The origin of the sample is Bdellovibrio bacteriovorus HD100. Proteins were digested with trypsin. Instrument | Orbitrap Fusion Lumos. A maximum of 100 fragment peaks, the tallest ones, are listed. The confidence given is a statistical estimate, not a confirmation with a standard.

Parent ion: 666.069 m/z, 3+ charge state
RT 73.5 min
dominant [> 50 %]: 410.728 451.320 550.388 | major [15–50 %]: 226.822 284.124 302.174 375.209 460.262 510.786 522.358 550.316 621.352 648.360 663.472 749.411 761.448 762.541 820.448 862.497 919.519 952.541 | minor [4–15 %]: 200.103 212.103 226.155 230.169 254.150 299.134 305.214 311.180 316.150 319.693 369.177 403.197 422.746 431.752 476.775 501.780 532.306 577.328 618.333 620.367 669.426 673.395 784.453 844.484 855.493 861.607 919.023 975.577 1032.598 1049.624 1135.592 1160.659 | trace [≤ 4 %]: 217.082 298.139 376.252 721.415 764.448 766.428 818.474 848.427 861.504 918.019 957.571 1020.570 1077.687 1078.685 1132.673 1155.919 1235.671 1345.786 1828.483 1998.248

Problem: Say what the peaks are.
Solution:
* 451.320 = y1+
* 550.388 = y2+
* 820.448 = b6+
* 663.472 = y3+
* 749.411 = b5+
* 621.352 = b4+
* 762.541 = y4+
* 919.519 = b7+
* 550.316 = b3+
* 1135.592 = b9+
* 532.306 = b3-H2O+
* 316.150 = internal VTD
* 305.214 = cleaved tag
* 861.607 = y5+
* 298.139 = internal VTD-H2O
* 721.415 = a5+
* 1078.685 = y7+ isotope
* 1020.570 = b8+
* 1077.687 = y7+

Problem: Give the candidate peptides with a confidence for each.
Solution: [TMTpro]-SASAQAVTDVVLVK[TMTpro]
Confidence in the match: firm, 99%
Probable co-eluting peptide: [TMTpro]-AGSGALTLGQPNSPGVPADFAK[TMTpro]/4 at m/z 666.62, with y2+ 522.358, b4+ 577.328, b5+ 648.360, y3+ 669.426, b6+ 761.448, y4+ 784.453, y5+ 855.493, b7+ 862.497, y6+ 952.541, b8+ 975.577, b9+ 1032.598, b10+ 1160.659